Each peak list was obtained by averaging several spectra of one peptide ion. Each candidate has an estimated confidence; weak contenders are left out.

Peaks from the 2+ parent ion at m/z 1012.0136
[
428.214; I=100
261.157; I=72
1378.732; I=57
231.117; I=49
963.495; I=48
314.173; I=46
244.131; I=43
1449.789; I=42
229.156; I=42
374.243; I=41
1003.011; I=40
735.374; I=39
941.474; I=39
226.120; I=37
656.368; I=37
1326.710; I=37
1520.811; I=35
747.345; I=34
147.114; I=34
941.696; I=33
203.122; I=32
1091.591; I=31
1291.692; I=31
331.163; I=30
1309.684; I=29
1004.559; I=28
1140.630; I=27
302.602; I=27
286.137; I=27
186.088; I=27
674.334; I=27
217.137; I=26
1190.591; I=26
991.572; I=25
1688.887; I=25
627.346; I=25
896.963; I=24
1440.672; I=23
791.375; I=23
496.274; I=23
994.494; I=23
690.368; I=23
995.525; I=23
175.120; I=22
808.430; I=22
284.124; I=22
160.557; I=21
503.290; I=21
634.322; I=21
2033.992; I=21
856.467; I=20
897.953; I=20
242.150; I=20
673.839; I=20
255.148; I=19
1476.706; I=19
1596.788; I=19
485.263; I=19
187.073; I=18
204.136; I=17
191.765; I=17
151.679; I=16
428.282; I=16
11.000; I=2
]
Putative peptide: VMANSAASSLKEVTMELGGK
Match confidence: 99%
Modifications: none | Chemical formula: C84H147N23O30S2 | Cleavages seen: 14 of 19 | Source protein: Betaine aldehyde dehydrogenase (betB, P17445) | Species: Escherichia coli | Order taken from the database: V1-M2, A3-S5, S9-L10, E12-V13
Fragment ions: 261.16 y3; 1378.73 y13; 231.12 b2; 963.50 y9; 244.13 y3-NH3; 1449.79 y14; 374.24 y4; 1003.01 prec-H2O++; 735.37 y7; 1520.81 y15; 147.11 y1; 203.12 a2; 1091.59 y10; 1291.69 y12; 896.96 y18++; 503.29 y5; 634.32 y6; 204.14 y2

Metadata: Sample source (organism): Escherichia coli. Method used for fragmentation: HCD.